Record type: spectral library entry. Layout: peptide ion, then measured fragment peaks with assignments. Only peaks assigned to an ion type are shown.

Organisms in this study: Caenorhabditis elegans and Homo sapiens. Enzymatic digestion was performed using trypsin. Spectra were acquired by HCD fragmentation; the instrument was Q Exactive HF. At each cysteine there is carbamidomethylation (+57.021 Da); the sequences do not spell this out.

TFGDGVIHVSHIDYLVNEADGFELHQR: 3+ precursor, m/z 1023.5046
> 221.129 <79> [a2]
> 225.098 <6> [int(SH)]
> 244.093 <10> [int(NE)]
> 249.124 <20> [b2]
> 251.150 <8> [int(IH)]
> 303.177 <22> [y2]
> 392.181 <9> [int(IDY)]
> 421.172 <11> [b4]
> 440.237 <27> [y3]
> 443.730 <9> [y7++]
> 453.209 <9> [int(SHID)]
> 460.179 <8> [b5-H2O]
> 549.267 <10> [a6]
> 553.323 <30> [y4]
> 559.250 <14> [b6-H2O]
> 575.787 <16> [b11++]
> 577.258 <12> [b6]
> 632.330 <12> [b12++]
> 672.333 <8> [b7-H2O]
> 680.838 <12> [b13-H2O++]
> 682.366 <19> [y5]
> 689.842 <96> [b13++]
> 762.370 <11> [b14-H2O++]
> 771.374 <76> [b14++]
> 818.913 <7> [b15-H2O++]
> 827.408 <18> [b8]
> 827.917 <32> [b15++]
> 869.428 <7> [y7-NH3]
> 877.452 <9> [b16++]
> 886.454 <100> [y7]
> 926.474 <17> [b9]
> 934.482 <8> [b17++]
> 984.459 <7> [y8-NH3]
> 1001.482 <53> [y8]
> 1013.508 <10> [b10]
> 1072.519 <71> [y9]
> 1150.568 <12> [b11]
> 1183.551 <10> [y10-H2O]
> 1190.083 <12> [y20++]
> 1201.560 <33> [y10]
> 1263.648 <8> [b12]
> 1298.580 <17> [y11-NH3]
> 1315.604 <96> [y11]
> 1378.677 <13> [b13]
> 1397.647 <8> [y12-NH3]
> 1414.677 <54> [y12]
> 1527.761 <15> [y13]
> 1541.740 <10> [b14]
> 1654.822 <10> [b15]
> 1690.814 <12> [y14]
> 1805.857 <17> [y15]
Match probability: 0.99

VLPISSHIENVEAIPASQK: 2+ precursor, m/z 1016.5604
> 141.102 <5> [int(PA-CO)]
> 147.113 <12> [y1]
> 169.098 <10> [int(PA)]
> 183.149 <11> [int(LP-CO)]
> 185.165 <10> [a2]
> 201.124 <4> [int(IS)]
> 211.144 <6> [int(LP)]
> 213.160 <8> [b2]
> 216.098 <4> [int(SQ)]
> 225.099 <3> [int(SH)]
> 229.119 <3> [int(VE)]
> 238.119 <2> [int(PAS-H2O)]
> 251.152 <3> [int(HI)]
> 256.129 <7> [int(PAS)]
> 257.160 <5> [y2-H2O]
> 258.144 <9> [y2-NH3]
> 275.172 <6> [y2]
> 298.177 <10> [int(PIS)]
> 310.214 <5> [b3]
> 312.130 <3> [int(SSH)]
> 362.205 <17> [y3]
> 384.187 <8> [int(PASQ)]
> 433.239 <4> [y4]
> 512.288 <9> [y5-H2O]
> 513.274 <4> [y5-NH3]
> 530.294 <100> [y5]
> 635.352 <8> [int(PISSHI)]
> 643.373 <6> [y6]
> 706.426 <3> [a7]
> 714.414 <5> [y7]
> 716.407 <3> [b7-H2O]
> 734.417 <6> [b7]
> 805.416 <4> [y15++]
> 843.453 <7> [y8]
> 847.504 <7> [b8]
> 901.965 <4> [y17-NH3++]
> 910.482 <18> [y17++]
> 942.530 <3> [y9]
> 976.546 <4> [b9]
> 1056.574 <3> [y10]
> 1090.571 <7> [b10]
> 1185.611 <10> [y11]
> 1189.646 <5> [b11]
> 1298.680 <4> [y12]
> 1318.702 <6> [b12]
> 1389.744 <16> [b13]
> 1435.732 <4> [y13]
> 1502.822 <13> [b14]
> 1522.770 <5> [y14]
> 1609.823 <4> [y15]
Match probability: 0.99

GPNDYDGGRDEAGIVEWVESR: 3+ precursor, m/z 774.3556
> 171.113 <9> [int(GI)]
> 175.119 <34> [y1]
> 185.165 <99> [int(IV-CO)]
> 201.123 <28> [int(VE-CO)]
> 212.104 <24> [int(PN)]
> 213.160 <40> [int(IV)]
> 217.082 <7> [int(ES)]
> 229.118 <17> [int(VE)]
> 230.078 <7> [int(ND)]
> 237.123 <29> [y4-NH3++]
> 242.151 <8> [int(AGI)]
> 245.128 <9> [y2-NH3]
> 252.099 <9> [b3-NH3]
> 262.151 <68> [y2]
> 269.125 <11> [b3]
> 327.131 <22> [int(PND)]
> 367.125 <12> [b4-NH3]
> 384.150 <33> [b4]
> 391.194 <27> [y3]
> 415.195 <8> [int(VEW)]
> 490.263 <45> [y4]
> 515.209 <8> [b10-H2O++]
> 644.249 <8> [b13-NH3++]
> 652.759 <7> [b13++]
> 676.344 <84> [y5]
> 787.375 <12> [y6-H2O]
> 805.385 <100> [y6]
> 821.401 <10> [y15-H2O++]
> 830.410 <97> [y15++]
> 887.925 <73> [y16++]
> 904.454 <79> [y7]
> 969.456 <73> [y17++]
> 1026.969 <52> [y18++]
> 1074.564 <28> [y9]
> 1083.993 <73> [y19++]
> 1145.587 <12> [y10]
> 1247.497 <9> [b12]
> 1286.517 <7> [b13-H2O]
> 1287.500 <12> [b13-NH3]
> 1304.514 <30> [b13]
> 1417.588 <14> [b14]
Match probability: 0.99